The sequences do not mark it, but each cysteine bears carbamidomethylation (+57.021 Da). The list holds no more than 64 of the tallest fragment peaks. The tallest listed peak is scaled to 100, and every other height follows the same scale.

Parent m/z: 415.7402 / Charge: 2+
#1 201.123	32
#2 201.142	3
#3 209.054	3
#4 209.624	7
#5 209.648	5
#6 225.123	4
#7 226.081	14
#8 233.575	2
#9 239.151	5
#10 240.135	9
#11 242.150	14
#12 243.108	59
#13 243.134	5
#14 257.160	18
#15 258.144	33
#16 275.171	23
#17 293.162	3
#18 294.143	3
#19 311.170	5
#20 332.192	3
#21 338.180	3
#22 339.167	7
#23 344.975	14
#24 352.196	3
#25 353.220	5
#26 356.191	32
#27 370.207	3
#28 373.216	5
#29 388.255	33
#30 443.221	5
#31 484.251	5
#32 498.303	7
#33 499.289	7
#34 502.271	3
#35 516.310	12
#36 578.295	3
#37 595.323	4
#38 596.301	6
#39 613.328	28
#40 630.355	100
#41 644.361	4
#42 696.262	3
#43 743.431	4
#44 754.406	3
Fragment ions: 630.355 [y5]; 243.108 [NQ internal]; 388.255 [y3]; 258.144 [y2-NH3]; 201.123 [b2]; 356.191 [LNQ internal]; 613.328 [y5-NH3]; 275.171 [y2]; 257.160 [y2-H2O]; 242.150 [QL internal]; 516.310 [y4]; 499.289 [y4-NH3]; 498.303 [y4-H2O]; 484.251 [NQLQ internal]; 443.221 [b4]; 743.431 [y6]; 370.207 [QLQ internal]
Proposed peptides:
1. SLNQLQK: secure
Formula: C35H63N11O12
Theoretical neutral mass: 829.4658 Da
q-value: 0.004
Protein: Carboxyl-terminal-processing protease (ctpA, P42784)
Location: 235-241
Neutral mass: 829.466 Da

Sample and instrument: The study covers Synechococcus sp. and Picosynechococcus sp. PCC 7002. Recorded for this sample: strain: PCC 7002; material: cells; medium: A+ medium, 37 °C, continuous light; treatment: biotin-phenol 2.5 mM 30 min then H2O2 10 mM 1 min (APEX2 labelling); extract: streptavidin enrichment of biotinylated proteins, on-bead trypsin digest. The digest was prepared with trypsin. The instrument used was Q Exactive HF-X. Charge deconvolution was applied to those fragments whose charge was readable.